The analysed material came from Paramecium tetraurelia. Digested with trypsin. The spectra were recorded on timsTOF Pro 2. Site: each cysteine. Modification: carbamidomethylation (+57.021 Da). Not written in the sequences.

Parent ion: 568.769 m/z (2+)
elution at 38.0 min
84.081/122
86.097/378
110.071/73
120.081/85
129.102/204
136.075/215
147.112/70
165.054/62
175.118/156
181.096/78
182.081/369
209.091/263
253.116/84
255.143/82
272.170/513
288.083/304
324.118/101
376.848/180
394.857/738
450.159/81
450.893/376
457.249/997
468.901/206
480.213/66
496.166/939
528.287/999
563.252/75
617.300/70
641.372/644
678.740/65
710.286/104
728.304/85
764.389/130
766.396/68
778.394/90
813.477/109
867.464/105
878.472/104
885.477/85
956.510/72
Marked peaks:
175.12  y1 +R
272.17  y2 +P
457.25  y4 +GQ
528.29  y5 +A
641.37  y6 +L
209.09  b2 +[-17.0265]-QP
324.12  b3 +D
496.17  b5 +GD
255.14  y2-NH3
181.10  a2
288.08  int DGD
86.10  imm L/I
Candidate: [-17.0265]-QPDGDLAGQPR
P(correct): 0.99
Could also be: none in contention
Mods: cyclisation to pyroglutamate on the N-terminus
Formula: C47H73N15O18
Bonds covered: 7 of 10